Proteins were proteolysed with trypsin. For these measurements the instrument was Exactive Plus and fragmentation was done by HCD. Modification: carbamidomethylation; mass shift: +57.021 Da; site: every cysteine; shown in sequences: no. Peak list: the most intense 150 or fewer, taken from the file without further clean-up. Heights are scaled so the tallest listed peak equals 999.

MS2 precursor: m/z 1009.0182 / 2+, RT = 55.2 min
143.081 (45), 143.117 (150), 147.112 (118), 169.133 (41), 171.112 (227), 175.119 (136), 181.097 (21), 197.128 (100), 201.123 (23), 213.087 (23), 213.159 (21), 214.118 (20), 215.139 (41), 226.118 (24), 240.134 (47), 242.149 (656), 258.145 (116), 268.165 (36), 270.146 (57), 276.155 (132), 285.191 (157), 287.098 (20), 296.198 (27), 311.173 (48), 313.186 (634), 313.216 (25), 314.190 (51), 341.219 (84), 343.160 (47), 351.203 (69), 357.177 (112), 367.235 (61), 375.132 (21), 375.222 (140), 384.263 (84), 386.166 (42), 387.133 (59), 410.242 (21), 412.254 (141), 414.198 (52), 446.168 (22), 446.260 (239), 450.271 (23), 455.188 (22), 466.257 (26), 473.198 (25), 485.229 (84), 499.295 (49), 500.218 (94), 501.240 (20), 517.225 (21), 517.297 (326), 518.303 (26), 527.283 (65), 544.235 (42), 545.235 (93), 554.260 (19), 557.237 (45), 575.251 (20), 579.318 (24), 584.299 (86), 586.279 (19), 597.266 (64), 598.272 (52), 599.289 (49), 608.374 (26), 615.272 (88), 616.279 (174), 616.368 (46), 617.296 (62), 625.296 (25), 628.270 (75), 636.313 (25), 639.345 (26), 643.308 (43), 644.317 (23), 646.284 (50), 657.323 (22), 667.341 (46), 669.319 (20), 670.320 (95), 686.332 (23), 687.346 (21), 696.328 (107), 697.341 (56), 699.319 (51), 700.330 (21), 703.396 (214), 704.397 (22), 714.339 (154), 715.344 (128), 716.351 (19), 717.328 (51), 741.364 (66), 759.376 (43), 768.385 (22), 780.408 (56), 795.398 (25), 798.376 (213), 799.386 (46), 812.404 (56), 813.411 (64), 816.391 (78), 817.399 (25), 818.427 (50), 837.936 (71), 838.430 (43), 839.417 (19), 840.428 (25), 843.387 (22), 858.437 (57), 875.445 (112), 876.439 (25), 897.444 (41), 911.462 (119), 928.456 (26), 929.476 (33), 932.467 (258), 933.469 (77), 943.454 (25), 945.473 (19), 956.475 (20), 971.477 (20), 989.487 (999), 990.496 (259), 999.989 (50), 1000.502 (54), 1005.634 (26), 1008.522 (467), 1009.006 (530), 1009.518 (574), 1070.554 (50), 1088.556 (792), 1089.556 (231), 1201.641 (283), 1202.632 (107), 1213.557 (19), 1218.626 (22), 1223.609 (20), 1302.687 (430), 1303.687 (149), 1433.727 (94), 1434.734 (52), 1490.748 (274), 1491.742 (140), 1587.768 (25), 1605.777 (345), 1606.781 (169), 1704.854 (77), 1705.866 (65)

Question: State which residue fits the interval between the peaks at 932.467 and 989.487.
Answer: The gap equals 57.020 and corresponds to glycine (G), which has a residue mass of 57.021.

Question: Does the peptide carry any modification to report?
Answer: No, none to report.

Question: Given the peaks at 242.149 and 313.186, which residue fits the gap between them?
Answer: Peak-to-peak difference 71.037; matches alanine (A), residue mass 71.037.

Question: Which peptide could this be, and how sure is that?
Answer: AVAAVDGMTIVGGGDSVAAVEK - 99%

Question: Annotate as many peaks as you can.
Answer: 143.08 [internal AA], 143.12 [a2], 147.11 [y1], 171.11 [b2], 197.13 [internal TI-H2O], 213.16 [internal IV], 214.12 [internal VGG], 215.14 [internal TI], 242.15 [b3], 258.15 [y2-H2O], 276.16 [y2], 285.19 [a4], 287.10 [internal GGGD], 313.19 [b4], 314.19 [b4 isotope], 341.22 [internal VAAV], 343.16 [internal AVDG], 357.18 [internal AAVD], 375.22 [y3], 412.25 [b5], 446.26 [y4], 517.30 [y5], 518.30 [y5 isotope], 527.28 [b6], 584.30 [b7], 616.37 [y6], 703.40 [y7], 704.40 [y7 isotope], 798.38 [b9-H2O], 799.39 [b9-H2O isotope], 816.39 [b9], 817.40 [b9 isotope], 818.43 [y8], 875.45 [y9], 911.46 [b10-H2O], 929.48 [b10], 932.47 [y10], 933.47 [y10 isotope], 971.48 [y11-H2O], 989.49 [y11], 990.50 [y11 isotope], 1070.55 [y12-H2O], 1088.56 [y12], 1089.56 [y12 isotope], 1201.64 [y13], 1302.69 [y14], 1303.69 [y14 isotope], 1433.73 [y15], 1434.73 [y15 isotope], 1490.75 [y16], 1491.74 [y16 isotope], 1587.77 [y17-H2O], 1605.78 [y17], 1606.78 [y17 isotope], 1704.85 [y18], 1705.87 [y18 isotope]